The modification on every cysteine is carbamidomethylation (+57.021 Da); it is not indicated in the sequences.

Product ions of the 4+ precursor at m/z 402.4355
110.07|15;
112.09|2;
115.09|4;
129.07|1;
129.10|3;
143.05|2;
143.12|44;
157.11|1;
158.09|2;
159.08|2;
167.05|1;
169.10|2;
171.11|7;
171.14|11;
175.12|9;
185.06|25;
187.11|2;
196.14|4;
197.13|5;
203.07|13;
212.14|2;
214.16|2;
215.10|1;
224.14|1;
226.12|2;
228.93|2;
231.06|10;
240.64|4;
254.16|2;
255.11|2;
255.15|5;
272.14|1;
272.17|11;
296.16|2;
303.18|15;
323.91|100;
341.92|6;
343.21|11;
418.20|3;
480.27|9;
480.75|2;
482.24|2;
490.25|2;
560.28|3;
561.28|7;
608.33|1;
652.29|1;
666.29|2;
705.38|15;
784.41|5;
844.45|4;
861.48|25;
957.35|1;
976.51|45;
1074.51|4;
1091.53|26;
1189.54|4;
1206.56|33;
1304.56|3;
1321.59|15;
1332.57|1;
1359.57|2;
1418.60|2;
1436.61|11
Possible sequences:
1) AVDDDDDRPQHAPR - 99%
Elemental formula: C64H99N23O26
Mass error: -0.2 ppm
Explained intensity: 61%
Bond coverage: 12 of 13
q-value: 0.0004
Stretches of unproven order: A1-V2
Fragment matches: 110.07 [immonium H] | 112.09 [immonium R-NH3] | 143.12 [a2+] | 157.11 [y1-H2O+] | 158.09 [y1-NH3+] | 169.10 [internal-AP] | 171.11 [b2+] | 175.12 [y1+] | 187.11 [internal-VD-CO] | 203.07 [internal-DD-CO] | 215.10 [internal-VD] | 226.12 [internal-PQ] | 231.06 [internal-DD] | 240.64 [y4++] | 254.16 [y2-H2O+] | 255.15 [y2-NH3+] | 272.14 [internal-DR] | 272.17 [y2+] | 343.21 [y3+] | 480.27 [y4+] | 608.33 [y5+] | 652.29 [y11-H2O++] | 705.38 [y6+] | 844.45 [y7-NH3+] | 861.48 [y7+] | 976.51 [y8+] | 1074.51 [y9-NH3+] | 1091.53 [y9+] | 1189.54 [y10-NH3+] | 1206.56 [y10+] | 1304.56 [y11-NH3+] | 1321.59 [y11+] | 1418.60 [y12-H2O+] | 1436.61 [y12+]

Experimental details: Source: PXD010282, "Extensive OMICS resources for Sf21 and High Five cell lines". Organisms in this study: Spodoptera frugiperda and Trichoplusia ni. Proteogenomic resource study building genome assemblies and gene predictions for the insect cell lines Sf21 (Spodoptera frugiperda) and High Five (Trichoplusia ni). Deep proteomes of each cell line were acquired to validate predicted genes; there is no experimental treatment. Experimental condition: strain: Sf21; material: cells; extract: tryptic peptides, high pH reversed-phase prefractionated; method: MaxQuant Andromeda peak list, HCD FTMS. Digestion was done with trypsin. These are deconvoluted peaks, so an ion of higher charge, the precursor included, can appear at its 1+ m/z.